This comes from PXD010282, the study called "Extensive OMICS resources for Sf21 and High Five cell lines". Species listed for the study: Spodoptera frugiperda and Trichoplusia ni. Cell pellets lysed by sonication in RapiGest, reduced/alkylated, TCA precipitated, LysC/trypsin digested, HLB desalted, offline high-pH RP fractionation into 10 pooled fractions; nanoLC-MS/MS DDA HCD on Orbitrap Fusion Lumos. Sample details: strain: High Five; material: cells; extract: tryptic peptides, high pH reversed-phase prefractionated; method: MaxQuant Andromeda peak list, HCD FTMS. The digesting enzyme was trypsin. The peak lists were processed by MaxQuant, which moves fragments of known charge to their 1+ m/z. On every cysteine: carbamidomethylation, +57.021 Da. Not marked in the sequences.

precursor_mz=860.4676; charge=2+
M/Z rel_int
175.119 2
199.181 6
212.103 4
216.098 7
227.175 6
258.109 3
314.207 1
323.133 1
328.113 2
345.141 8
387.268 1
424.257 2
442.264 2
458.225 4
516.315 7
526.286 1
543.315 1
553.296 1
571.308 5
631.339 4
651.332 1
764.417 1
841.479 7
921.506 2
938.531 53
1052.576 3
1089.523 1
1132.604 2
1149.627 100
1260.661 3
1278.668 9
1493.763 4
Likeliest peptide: LLSQEPNPPIDEVIR
Estimated probability: 0.99
Also possible: none
Modifications: none
Elemental formula: C76H126N20O25
Precursor mass error: +0.2 ppm
Backbone bonds with an ion: 11 of 14
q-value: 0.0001
Observed mass: 1718.921 Da
Order not fixed by the main ion series: P9-I10, V13-I14
Peak annotations:
175.119	y1
199.181	a2
212.103	int(PN)
216.098	int(SQ)
227.175	b2
258.109	int(QE)
314.207	b3
345.141	int(SQE)
387.268	y3
424.257	b4-H2O
442.264	b4
458.225	int(LSQE)
516.315	y4
543.315	a5
553.296	b5-H2O
571.308	b5
631.339	y5
651.332	b6-NH3
841.479	y7
921.506	y8-NH3
938.531	y8
1052.576	y9
1132.604	y10-NH3
1149.627	y10
1260.661	y11-H2O
1278.668	y11
1493.763	y13